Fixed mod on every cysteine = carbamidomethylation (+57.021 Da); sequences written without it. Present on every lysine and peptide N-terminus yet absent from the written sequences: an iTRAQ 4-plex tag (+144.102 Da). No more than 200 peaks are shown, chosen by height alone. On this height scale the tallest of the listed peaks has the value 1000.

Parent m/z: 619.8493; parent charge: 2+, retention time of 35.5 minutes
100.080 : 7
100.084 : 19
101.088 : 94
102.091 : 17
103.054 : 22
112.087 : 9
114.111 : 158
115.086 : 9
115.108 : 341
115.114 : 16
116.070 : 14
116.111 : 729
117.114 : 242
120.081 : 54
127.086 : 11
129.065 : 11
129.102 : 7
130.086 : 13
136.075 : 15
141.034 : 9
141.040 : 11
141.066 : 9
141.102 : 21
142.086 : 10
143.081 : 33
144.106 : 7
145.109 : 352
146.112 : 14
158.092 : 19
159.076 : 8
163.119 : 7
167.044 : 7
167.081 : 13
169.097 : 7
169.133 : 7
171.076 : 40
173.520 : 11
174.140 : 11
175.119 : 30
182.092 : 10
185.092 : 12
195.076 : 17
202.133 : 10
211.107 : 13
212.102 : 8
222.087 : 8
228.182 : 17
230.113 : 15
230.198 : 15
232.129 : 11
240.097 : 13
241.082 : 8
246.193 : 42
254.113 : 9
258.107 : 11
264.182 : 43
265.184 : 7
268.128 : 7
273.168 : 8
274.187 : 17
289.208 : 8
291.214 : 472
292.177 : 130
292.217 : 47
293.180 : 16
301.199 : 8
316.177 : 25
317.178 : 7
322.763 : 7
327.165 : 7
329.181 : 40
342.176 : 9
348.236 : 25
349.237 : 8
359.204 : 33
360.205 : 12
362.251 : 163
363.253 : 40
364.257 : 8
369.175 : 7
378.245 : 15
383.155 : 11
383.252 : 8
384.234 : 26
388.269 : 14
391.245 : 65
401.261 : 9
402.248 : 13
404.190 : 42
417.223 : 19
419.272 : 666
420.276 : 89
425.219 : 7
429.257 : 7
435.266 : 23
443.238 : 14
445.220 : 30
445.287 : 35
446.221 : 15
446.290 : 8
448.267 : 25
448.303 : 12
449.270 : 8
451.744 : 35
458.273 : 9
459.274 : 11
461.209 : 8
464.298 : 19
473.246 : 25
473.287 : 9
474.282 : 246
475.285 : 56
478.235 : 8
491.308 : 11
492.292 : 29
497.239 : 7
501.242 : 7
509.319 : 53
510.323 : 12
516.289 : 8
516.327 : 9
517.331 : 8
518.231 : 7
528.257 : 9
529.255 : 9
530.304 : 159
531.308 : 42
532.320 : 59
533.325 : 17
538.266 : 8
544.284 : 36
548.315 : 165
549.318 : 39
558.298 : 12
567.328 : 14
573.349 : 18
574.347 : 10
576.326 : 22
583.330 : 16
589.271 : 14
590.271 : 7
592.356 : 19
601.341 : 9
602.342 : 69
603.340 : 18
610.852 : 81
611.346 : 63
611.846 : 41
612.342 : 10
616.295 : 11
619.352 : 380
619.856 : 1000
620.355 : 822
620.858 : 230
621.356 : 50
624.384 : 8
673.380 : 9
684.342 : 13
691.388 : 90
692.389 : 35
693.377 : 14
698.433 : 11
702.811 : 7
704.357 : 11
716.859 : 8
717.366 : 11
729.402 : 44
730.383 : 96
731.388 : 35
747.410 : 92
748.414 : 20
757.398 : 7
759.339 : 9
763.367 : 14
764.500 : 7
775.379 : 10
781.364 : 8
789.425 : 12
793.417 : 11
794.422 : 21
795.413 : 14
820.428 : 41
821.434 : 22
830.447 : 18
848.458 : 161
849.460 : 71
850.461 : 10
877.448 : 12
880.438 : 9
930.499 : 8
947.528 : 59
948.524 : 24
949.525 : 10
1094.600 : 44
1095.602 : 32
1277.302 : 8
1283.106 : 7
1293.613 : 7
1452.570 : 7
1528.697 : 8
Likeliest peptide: FVTQAEGAK, probability 99%
Molecular formula: C50[13C]6H91N13[15N]2O16
Theoretical neutral mass: 1237.6910 Da
Precursor mass error: -5.6 ppm
Matched intensity: 55%
Backbone bonds with an ion: 7 of 8
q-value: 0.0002
Protein: Apolipoprotein B-100 (APOB, P04114)
Location: 1035-1043
Taxon: Homo sapiens
Measured neutral mass: 1237.684 Da
Order not shown by the fragments: Q4-A5
Fragment matches: y1+ +K 291.214; y2+ +A 362.251; y3+ +G 419.272; y4+ +E 548.315; y6+ +QA 747.410; y7+ +T 848.458; y8+ +V 947.528; b1+ +F 292.177; b2+ +V 391.245; b3+ +T 492.292; b5+ +QA 691.388; b6+ +E 820.428; b7+ +G 877.448; y1-NH3+ 274.187; y3-H2O+ 401.261; y3-NH3+ 402.248; y4-H2O+ 530.304; y5-H2O+ 601.341; y6-H2O+ 729.402; y6-NH3+ 730.383; y7-H2O+ 830.447; y8-NH3+ 930.499; b3-H2O+ 474.282; b4-H2O+ 602.342; b5-H2O+ 673.380; a1+ 264.182; a3+ 464.298; a7+ 849.460; p-H2O++ 610.852; GA internal 129.065; TQ-H2O internal 212.102; TQ internal 230.113; AEG-H2O internal 240.097; AEG internal 258.107; VTQ internal 329.181; imm F 120.081; whole tag 145.109; tag reporter 114.111; tag reporter 115.108; tag reporter 115.114; tag reporter 116.111; tag reporter 117.114; whole tag isotope 146.112; a1+ isotope 265.184; y1+ isotope 292.217; b1+ isotope 293.180; y2+ isotope 363.253; y2+ 2nd isotope 364.257; y3+ isotope 420.276; b3-H2O+ isotope 475.285; y4-H2O+ isotope 531.308; y4+ isotope 549.318; b4-H2O+ isotope 603.340; b5+ isotope 692.389; y6-NH3+ isotope 731.388; y6+ isotope 748.414; b6+ isotope 821.434; a7+ isotope 850.461; y8+ isotope 948.524; y8+ 2nd isotope 949.525

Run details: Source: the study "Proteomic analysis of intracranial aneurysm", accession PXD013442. Species of origin: Homo sapiens. Recorded for this sample: material: brain vessel tissue; groups in itraq mix: control and three intracranial aneurysm subgroups (pooled). Cleavage enzyme: trypsin. Measured on LTQ Orbitrap (HCD).